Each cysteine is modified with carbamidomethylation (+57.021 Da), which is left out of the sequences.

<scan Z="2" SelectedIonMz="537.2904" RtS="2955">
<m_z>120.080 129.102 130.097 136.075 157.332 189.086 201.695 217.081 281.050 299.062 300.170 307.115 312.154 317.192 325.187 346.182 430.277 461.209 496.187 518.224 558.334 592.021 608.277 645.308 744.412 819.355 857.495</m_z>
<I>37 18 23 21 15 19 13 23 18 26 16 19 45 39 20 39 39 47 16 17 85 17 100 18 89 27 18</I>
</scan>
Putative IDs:
* DTLWQIAAR	almost certain
PTMs: none | Error: -0.3 ppm | Explained intensity: 43% | Bond coverage: 5 of 8 | Order not fixed by the main ion series: D1-T2, A7-R9
Fragment assignments: 189.086 a2, 217.081 b2, 300.170 internal-LW, 312.154 b3-H2O, 317.192 y3, 430.277 y4, 558.334 y5, 744.412 y6, 857.495 y7
Likely co-fragmented peptide: M[+15.9949]LQESVDALFDNGR [z=3] - 346.182 y3, 461.209 y4, 518.224 b4, 608.277 y5, 819.355 b7

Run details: The digest was prepared with trypsin. The spectra come from Orbitrap Fusion Lumos, and fragmentation was by HCD.